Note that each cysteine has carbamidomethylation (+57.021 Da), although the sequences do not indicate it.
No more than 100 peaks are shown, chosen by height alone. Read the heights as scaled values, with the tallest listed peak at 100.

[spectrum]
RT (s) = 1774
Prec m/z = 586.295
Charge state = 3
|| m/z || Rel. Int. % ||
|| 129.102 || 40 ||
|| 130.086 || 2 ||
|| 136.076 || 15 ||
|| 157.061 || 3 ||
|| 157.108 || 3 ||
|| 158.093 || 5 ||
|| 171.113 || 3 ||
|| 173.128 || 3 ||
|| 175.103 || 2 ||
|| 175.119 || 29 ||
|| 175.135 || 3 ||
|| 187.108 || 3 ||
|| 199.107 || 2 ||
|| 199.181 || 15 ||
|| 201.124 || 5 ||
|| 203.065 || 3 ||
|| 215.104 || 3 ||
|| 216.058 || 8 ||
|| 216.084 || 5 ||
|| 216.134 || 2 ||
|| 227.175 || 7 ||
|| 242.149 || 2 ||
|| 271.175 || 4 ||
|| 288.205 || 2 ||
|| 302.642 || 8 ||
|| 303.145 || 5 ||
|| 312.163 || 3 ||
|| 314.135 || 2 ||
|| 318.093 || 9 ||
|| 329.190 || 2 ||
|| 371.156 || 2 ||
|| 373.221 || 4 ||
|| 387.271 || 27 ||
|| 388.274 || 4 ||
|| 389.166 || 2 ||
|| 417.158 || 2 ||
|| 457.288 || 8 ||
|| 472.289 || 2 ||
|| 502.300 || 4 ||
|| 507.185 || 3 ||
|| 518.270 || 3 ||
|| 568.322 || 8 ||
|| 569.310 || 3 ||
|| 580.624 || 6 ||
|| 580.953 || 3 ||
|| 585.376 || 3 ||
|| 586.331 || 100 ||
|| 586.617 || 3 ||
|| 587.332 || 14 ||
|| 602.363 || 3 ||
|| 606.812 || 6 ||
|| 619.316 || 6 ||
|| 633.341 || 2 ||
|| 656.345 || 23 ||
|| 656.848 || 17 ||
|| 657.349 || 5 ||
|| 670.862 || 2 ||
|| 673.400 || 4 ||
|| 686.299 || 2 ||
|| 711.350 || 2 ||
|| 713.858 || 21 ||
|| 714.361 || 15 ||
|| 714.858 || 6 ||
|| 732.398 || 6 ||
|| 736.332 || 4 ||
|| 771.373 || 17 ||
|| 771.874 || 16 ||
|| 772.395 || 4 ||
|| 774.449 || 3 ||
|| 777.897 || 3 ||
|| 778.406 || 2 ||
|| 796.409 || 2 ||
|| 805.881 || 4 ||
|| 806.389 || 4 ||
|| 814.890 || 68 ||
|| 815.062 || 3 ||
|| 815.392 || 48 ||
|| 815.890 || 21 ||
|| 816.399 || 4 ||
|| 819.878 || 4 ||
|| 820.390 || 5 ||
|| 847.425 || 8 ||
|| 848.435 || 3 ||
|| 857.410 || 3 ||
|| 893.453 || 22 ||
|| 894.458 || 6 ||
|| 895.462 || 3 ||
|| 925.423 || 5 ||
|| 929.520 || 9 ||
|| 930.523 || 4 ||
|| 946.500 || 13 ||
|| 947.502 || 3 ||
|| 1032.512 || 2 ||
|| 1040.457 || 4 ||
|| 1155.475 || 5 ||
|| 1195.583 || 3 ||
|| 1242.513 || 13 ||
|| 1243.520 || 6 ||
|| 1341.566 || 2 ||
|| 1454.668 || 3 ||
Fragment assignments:
175.119: y1
288.205: y2
387.271: y3
502.300: y4
633.341: y5
796.409: y6
893.453: y7
606.812: y9^2
656.345: y10^2
713.858: y11^2
771.373: y12^2
814.890: y13^2
216.134: b2
157.108: y1-H2O
158.093: y1-NH3
271.175: y2-NH3
1195.583: y9-NH3
805.881: y13-H2O^2
806.389: y13-NH3^2
199.107: b2-NH3
314.135: b3-NH3
580.624: precursor-NH3^3
187.108: DV-CO internal
203.065: SD internal
215.104: DV internal
318.093: SDD internal
417.158: SDDV internal
136.076: immonium Y
388.274: y3 iso1
656.848: y10^2 iso1
657.349: y10^2 iso2
714.361: y11^2 iso1
714.858: y11^2 iso2
771.874: y12^2 iso1
815.392: y13^2 iso1
815.890: y13^2 iso2
816.399: y13^2 iso3
894.458: y7 iso1
895.462: y7 iso2
Top hit: KSDDVYRPYMDVLR (prob. 99%)
Modified residues: none
Molecular formula: C77H121N21O24S
Matched intensity: 52%
Bonds covered: 12 of 13
Source protein: Protein disulfide-isomerase (EmuJ_000094600, A0A087VY02)
Position in protein: 259-272
Stretches of unproven order: Y6-R7

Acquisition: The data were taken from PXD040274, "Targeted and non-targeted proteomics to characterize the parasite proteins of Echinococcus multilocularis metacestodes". The sample was taken from Echinococcus multilocularis. Sample conditions: material: metacestode vesicle tissue; method: nanoLC C18, Q Exactive, data-dependent label-free. The protease used was trypsin. MS2 fragmentation method: HCD.